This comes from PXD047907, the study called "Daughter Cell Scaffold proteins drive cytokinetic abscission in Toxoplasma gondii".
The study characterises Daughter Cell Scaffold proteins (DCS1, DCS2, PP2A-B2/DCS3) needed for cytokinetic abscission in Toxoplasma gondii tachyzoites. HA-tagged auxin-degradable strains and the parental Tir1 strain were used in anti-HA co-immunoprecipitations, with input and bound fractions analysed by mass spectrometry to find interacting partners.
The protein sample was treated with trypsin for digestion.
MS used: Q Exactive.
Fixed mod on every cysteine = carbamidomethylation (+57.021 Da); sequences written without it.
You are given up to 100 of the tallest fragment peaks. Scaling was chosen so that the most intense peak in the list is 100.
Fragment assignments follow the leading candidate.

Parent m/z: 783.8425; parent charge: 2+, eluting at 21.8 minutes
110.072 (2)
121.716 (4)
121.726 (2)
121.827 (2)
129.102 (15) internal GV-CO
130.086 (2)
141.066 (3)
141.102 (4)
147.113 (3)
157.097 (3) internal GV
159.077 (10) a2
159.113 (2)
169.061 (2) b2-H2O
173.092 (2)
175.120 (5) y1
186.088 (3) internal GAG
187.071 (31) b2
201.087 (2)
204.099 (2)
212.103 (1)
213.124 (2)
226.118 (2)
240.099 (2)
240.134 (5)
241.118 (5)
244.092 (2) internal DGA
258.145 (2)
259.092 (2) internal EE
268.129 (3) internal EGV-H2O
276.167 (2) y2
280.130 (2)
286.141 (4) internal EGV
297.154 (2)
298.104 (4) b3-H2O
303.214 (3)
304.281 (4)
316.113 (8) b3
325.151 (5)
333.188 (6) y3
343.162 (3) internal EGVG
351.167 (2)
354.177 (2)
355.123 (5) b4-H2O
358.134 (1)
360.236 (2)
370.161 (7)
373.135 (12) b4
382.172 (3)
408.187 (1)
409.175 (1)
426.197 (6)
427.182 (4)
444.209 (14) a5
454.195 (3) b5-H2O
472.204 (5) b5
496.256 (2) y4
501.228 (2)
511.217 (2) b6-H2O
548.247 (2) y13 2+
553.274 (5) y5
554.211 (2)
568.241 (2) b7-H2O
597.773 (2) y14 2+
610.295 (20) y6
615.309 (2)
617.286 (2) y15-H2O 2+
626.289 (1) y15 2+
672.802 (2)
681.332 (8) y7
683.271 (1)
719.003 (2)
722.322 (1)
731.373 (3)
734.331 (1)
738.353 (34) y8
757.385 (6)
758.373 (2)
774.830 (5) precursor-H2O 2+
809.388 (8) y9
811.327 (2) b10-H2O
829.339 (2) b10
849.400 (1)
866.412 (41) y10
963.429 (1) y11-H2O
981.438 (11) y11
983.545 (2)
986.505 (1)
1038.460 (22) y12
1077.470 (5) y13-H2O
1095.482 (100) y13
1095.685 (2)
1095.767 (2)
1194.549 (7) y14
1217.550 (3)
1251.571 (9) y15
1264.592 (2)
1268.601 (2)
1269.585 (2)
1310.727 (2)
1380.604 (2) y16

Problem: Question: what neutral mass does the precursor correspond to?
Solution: M = (m/z − 1.00728) × 2 = 1565.670 Da.

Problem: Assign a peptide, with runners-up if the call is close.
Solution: GEEGVGGDGAGAGGYGTR
Posterior probability: 99%